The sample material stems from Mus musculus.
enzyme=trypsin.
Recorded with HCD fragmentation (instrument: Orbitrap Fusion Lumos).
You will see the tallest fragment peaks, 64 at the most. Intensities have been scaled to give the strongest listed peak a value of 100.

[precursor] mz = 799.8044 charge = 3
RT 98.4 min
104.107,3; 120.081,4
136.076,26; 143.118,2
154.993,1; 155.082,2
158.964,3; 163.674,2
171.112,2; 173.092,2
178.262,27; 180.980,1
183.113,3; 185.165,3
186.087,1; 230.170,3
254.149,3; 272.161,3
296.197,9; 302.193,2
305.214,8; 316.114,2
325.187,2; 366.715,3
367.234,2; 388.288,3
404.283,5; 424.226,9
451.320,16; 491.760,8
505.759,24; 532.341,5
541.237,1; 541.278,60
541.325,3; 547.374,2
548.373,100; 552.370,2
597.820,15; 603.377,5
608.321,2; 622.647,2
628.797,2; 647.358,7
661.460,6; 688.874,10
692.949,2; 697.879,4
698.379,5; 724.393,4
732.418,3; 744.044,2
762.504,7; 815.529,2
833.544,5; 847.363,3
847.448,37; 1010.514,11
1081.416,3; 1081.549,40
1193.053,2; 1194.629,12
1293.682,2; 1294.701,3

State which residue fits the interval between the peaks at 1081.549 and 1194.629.
Between the peaks lies a gap of 113.080, matching leucine or isoleucine (L/I), for which the residue mass is 113.084.

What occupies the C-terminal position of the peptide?
Lysine, symbol K.

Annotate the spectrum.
{"imm. Y": 136.076, "int. AV-CO": 143.118, "int. TA-H2O": 155.082, "int. AV": 171.112, "int. TA": 173.092, "int. VTA-H2O": 254.149, "int. VTA": 272.161, "tag ion": 305.214, "int. AED": 316.114, "b1+": 404.283, "y1+": 451.320, "b2+": 532.341, "y2+": 548.373, "b3+": 603.377, "y3+": 661.460, "b4+": 732.418, "y4+": 762.504, "y5-H2O+": 815.529, "y5+": 833.544, "b5+": 847.448, "b6+": 1010.514, "b7+": 1081.549, "b8+": 1194.629}

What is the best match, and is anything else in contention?
(tmtpro)-VQAEDYALVTAVATLPK(tmtpro) (confidence 99%)

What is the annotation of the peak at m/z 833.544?
m/z 833.544 is identified as y5+, representing the last 5 residues (ATLPK), charge 1+.

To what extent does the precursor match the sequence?
Theoretical m/z = 799.8010, thus error = +4.2 ppm.

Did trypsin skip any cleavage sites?
None present.

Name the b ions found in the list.
b1, b2, b3, b4, b5, b6, b7 and b8.